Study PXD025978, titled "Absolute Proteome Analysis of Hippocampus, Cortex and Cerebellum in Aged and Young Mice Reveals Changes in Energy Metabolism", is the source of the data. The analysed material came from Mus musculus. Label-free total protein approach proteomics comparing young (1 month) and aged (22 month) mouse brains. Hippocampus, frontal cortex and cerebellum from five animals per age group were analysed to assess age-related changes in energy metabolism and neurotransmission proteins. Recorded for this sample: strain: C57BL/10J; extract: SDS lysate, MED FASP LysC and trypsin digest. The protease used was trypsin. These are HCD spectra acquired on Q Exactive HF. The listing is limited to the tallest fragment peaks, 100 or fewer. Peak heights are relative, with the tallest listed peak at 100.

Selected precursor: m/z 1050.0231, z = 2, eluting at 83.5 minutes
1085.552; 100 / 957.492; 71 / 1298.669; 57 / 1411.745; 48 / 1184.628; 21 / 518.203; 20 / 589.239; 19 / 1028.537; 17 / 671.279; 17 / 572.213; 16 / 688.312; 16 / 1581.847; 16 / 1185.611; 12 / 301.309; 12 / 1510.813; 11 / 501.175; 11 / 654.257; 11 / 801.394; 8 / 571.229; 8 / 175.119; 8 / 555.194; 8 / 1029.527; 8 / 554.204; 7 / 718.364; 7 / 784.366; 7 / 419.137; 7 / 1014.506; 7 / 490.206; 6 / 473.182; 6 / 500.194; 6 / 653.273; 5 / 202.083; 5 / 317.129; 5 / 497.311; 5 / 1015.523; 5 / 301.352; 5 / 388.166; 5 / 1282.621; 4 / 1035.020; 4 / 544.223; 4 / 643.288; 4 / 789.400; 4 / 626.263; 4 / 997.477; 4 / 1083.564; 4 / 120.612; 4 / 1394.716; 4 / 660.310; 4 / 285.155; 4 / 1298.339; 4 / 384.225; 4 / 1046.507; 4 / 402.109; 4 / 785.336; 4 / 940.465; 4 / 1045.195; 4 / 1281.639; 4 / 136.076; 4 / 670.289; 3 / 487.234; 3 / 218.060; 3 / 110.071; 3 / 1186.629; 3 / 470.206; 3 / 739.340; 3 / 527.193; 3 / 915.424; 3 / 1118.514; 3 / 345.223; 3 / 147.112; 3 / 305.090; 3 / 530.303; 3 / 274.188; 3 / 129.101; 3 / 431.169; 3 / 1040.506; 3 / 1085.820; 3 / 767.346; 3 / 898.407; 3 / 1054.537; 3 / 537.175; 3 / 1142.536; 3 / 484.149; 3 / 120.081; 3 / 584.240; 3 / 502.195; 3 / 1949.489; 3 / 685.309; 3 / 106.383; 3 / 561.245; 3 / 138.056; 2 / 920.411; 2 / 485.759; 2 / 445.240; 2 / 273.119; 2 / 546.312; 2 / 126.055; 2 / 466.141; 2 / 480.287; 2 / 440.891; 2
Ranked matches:
#1 SNCNVAVINVGAPAAGMNAAVR, 99%
Monoisotopic mass: 2098.0412 Da
Matched intensity: 73%
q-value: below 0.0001
From protein: ATP-dependent 6-phosphofructokinase, platelet type (Pfkp, Q9WUA3)
Residues: 408-429
Protein's organism: Mus musculus
Observed mass: 2098.032 Da
Residues the ladder does not order: S1-N2, P13-A14, G16-M17, N18-A19
Interpreted peaks: y(12) at 1085.55, y(10) at 957.49, y(14) at 1298.67, y(15) at 1411.75, y(13) at 1184.63, b(5) at 518.20, b(6) at 589.24, y(11) at 1028.54, b(7)-NH3 at 671.28, b(6)-NH3 at 572.21, b(7) at 688.31, y(17) at 1581.85, y(16) at 1510.81, b(5)-NH3 at 501.18, b(8) at 801.39, b(6)-H2O at 571.23, y(1) at 175.12, y(7) at 718.36, b(8)-NH3 at 784.37, b(4) at 419.14, b(10) at 1014.51, a(5) at 490.21, b(5)-H2O at 500.19, b(2) at 202.08, int CNV at 317.13, int CNVA at 388.17, y(8) at 789.40, b(10)-NH3 at 997.48, y(15)-NH3 at 1394.72, a(7) at 660.31, int NVA at 285.16, int NVAV at 384.23, b(4)-NH3 at 402.11, y(10)-NH3 at 940.47, y(14)-NH3 at 1281.64, b(7)-H2O at 670.29, int NC at 218.06, b(9) at 915.42, y(3) at 345.22, b(3) at 305.09, y(5) at 530.30, y(2) at 274.19, int NCNV at 431.17, b(9)-NH3 at 898.41, a(6) at 561.25